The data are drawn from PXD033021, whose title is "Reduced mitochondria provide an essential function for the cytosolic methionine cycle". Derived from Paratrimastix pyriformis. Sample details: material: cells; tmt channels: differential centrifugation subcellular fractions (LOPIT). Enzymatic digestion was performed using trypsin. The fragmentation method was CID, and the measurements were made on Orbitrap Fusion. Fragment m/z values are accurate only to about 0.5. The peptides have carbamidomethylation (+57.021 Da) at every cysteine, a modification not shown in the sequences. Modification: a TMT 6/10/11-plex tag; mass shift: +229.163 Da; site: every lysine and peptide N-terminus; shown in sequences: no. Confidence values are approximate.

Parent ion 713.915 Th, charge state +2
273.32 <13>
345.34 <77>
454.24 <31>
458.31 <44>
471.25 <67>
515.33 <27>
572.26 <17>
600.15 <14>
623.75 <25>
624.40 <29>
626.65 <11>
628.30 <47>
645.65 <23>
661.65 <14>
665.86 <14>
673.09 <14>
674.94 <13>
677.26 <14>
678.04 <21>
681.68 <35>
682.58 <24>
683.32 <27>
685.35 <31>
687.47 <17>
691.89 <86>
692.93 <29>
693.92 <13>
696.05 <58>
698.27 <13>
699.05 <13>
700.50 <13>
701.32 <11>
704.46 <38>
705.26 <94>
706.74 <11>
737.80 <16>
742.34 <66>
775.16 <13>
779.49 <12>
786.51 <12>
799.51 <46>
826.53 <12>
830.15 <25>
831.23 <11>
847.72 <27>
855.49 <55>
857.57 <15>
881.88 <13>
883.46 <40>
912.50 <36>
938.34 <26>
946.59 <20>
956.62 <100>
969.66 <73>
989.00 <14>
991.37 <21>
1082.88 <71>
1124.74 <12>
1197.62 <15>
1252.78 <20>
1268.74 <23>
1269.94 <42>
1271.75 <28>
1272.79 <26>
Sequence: DLGINLTPAQR (prob. 0.99)
Monoisotopic mass: 1425.8143 Da
Backbone bonds with an ion: 9 of 10
Source protein: Calcyphosin protein (PAPYR_9772, A0ABQ8U7I7)
Species: Paratrimastix pyriformis
Termini: one end was not made by the enzyme
Matched peaks:
273.32 <13> = ?
345.34 <77> = b1
454.24 <31> = y4-NH3
458.31 <44> = b2
471.25 <67> = y4
515.33 <27> = b3
572.26 <17> = y5
600.15 <14> = ?
623.75 <25> = ?
624.40 <29> = ?
626.65 <11> = ?
628.30 <47> = b4
645.65 <23> = ?
661.65 <14> = ?
665.86 <14> = ?
673.09 <14> = ?
674.94 <13> = ?
677.26 <14> = ?
678.04 <21> = ?
681.68 <35> = ?
682.58 <24> = ?
683.32 <27> = ?
685.35 <31> = y6
687.47 <17> = ?
691.89 <86> = ?
692.93 <29> = ?
693.92 <13> = ?
696.05 <58> = ?
698.27 <13> = ?
699.05 <13> = ?
700.50 <13> = ?
701.32 <11> = ?
704.46 <38> = ?
705.26 <94> = prec-H2O²⁺
706.74 <11> = ?
737.80 <16> = ?
742.34 <66> = b5
775.16 <13> = ?
779.49 <12> = ?
786.51 <12> = ?
799.51 <46> = y7
826.53 <12> = ?
830.15 <25> = ?
831.23 <11> = ?
847.72 <27> = ?
855.49 <55> = b6
857.57 <15> = ?
881.88 <13> = ?
883.46 <40> = ?
912.50 <36> = y8
938.34 <26> = ?
946.59 <20> = ?
956.62 <100> = b7
969.66 <73> = y9
989.00 <14> = ?
991.37 <21> = ?
1082.88 <71> = ?
1124.74 <12> = b9
1197.62 <15> = ?
1252.78 <20> = b10
1268.74 <23> = ?
1269.94 <42> = ?
1271.75 <28> = ?
1272.79 <26> = ?